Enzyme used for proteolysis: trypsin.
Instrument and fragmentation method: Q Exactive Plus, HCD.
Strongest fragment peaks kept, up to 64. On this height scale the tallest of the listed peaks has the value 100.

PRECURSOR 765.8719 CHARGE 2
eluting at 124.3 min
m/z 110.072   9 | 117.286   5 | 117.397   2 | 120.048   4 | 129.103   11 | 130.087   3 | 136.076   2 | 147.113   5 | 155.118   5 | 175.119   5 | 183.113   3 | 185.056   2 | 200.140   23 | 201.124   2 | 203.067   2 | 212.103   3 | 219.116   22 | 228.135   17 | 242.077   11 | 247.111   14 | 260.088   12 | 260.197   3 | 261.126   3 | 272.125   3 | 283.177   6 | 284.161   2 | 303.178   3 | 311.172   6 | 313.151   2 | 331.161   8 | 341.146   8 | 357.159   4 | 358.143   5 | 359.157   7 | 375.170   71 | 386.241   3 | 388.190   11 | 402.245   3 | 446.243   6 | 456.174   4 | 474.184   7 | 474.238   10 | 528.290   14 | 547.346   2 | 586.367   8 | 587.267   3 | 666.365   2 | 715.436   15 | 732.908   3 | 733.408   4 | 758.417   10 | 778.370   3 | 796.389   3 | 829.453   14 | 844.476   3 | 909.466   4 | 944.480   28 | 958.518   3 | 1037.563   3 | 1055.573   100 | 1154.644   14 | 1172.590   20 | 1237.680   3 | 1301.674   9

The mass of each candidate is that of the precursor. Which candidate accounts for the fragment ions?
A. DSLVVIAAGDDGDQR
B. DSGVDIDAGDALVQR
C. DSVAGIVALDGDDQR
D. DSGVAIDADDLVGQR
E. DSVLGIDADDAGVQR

The peptide is DSGVDIDAGDALVQR (B). How many b and y ions does each candidate match? 3 for A, 13 for B, 3 for C, 6 for D and 4 for E.

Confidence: very strong, 99%
Assigned peaks:
y1: 175.119
y2: 303.178
y3: 402.245
y5: 586.367
y7: 758.417
y8: 829.453
y9: 944.480
y11: 1172.590
b2: 203.067
b3: 260.088
b4: 359.157
b5: 474.184
b6: 587.267
b2-H2O: 185.056
b3-H2O: 242.077
b4-H2O: 341.146
b5-H2O: 456.174
a4: 331.161
internal-GVD: 272.125
Looks chimeric with: NIM(ox)VPNEPASTVLK (2+, m/z 764.91): y1 147.113, b2 228.135, y2 260.197, b3 375.170, b4 474.238, y5 547.346, y7 715.436, y8 844.476, y9 958.518, y10 1055.573, y11 1154.644, y12 1301.674